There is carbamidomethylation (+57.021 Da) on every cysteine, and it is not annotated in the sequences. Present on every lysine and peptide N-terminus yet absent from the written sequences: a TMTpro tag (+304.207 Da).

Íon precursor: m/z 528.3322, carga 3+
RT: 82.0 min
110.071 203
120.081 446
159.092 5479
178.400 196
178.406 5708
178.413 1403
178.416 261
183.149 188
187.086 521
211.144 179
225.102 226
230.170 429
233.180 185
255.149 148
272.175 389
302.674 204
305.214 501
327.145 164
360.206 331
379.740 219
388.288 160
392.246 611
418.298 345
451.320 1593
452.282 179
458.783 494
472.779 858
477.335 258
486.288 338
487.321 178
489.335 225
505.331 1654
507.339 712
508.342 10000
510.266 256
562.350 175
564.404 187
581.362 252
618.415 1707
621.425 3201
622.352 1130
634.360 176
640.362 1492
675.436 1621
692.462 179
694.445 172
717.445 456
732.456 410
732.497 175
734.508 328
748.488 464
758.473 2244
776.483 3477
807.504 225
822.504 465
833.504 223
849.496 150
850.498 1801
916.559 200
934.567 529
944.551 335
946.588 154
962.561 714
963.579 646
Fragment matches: 451.320 y1; 508.342 y2; 621.425 y3; 807.504 y4; 392.246 b1; 505.331 b2; 618.415 b3; 675.436 b4; 776.483 b5; 962.561 b6; 487.321 b2-H2O; 758.473 b5-H2O; 944.551 b6-H2O; 477.335 a2; 748.488 a5; 934.567 a6; 159.092 Imm-W; 305.214 tag ion
Ranked matches:
1. SLLGTWIGK | 99%
Elemental formula: C62[13C]14H125N13[15N]4O18
Calculated mass: 1581.9740 Da
Mass error: +0.5 ppm
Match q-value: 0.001
Species: Homo sapiens
Peptide ends: one end was not made by the enzyme
Order not fixed by the main ion series: none

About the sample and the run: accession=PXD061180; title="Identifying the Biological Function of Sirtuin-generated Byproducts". Source organism: Homo sapiens. Conditions of this sample: strain: HCT116; material: cell lysate; extract: soluble fraction after 48-58 °C heat gradient; multiplexed treatments: water control, O-acetyl-ADP-ribose, ADP-ribose, nicotinamide, NAD, AMP (1 mM each). Cleavage enzyme: trypsin. Tandem mass spectra were obtained on Orbitrap Fusion Lumos by means of HCD fragmentation.